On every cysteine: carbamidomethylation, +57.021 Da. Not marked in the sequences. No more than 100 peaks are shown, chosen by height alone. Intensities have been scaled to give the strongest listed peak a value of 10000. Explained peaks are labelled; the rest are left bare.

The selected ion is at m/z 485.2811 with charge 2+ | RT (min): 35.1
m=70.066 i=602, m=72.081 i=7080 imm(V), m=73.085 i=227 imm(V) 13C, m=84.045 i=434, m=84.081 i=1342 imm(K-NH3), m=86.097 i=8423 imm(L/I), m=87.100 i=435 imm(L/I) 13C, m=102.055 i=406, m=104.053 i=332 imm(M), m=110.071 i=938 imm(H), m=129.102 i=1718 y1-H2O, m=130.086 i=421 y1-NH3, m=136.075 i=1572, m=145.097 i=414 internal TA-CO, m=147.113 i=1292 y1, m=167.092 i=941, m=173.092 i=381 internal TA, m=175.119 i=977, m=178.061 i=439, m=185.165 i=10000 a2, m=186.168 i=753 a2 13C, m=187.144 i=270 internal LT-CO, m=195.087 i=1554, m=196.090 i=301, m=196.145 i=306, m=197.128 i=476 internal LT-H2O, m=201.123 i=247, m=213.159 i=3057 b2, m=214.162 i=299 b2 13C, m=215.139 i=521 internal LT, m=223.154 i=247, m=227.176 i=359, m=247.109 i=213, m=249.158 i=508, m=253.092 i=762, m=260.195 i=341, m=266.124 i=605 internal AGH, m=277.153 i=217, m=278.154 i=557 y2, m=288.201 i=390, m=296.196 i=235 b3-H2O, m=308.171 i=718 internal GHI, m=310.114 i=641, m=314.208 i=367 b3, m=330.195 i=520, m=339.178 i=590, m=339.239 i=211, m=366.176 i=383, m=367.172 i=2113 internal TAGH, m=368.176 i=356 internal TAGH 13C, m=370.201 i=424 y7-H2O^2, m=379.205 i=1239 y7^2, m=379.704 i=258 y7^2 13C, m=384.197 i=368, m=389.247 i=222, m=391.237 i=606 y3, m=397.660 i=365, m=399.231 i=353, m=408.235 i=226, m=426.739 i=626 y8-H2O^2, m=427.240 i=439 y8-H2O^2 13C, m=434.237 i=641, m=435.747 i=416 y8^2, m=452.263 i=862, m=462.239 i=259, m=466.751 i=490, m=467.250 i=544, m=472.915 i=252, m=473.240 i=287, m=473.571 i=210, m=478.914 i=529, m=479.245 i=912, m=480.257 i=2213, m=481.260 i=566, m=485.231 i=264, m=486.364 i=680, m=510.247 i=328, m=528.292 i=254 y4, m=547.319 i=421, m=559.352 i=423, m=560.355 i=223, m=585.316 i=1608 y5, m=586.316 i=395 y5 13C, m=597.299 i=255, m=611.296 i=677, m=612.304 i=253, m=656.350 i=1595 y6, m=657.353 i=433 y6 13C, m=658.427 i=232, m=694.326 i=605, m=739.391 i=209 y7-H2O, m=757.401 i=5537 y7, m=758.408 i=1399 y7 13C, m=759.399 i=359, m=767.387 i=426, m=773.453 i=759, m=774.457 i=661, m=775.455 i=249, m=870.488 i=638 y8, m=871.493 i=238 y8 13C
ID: VLTAGHIMK - 99%
Calculated monoisotopic mass: 968.5477 Da | Precursor mass error: -0.1 ppm | Bond coverage: 8 of 8 | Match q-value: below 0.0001 | Protein match: Quaternary amine transport ATP-binding protein (BATR1942_20135, A0ABM5M468) | Position in protein: 278-286 | Species: Bacillus atrophaeus | Observed mass: 968.548 Da
Another precursor seems to contribute: GHDVTAIVR (2+), giving y1 175.119, b2 195.087, b3 310.114, y5 559.352, y6 658.427, y7 773.453

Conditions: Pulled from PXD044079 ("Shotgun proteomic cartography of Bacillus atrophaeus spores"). The sample derives from Bacillus atrophaeus ATCC 9372. Experimental condition: strain: ATCC 9372; material: spores; extract: SDS-PAGE single band, trypsin digest. Protein cleavage by trypsin. The instrument in this experiment was Q Exactive HF.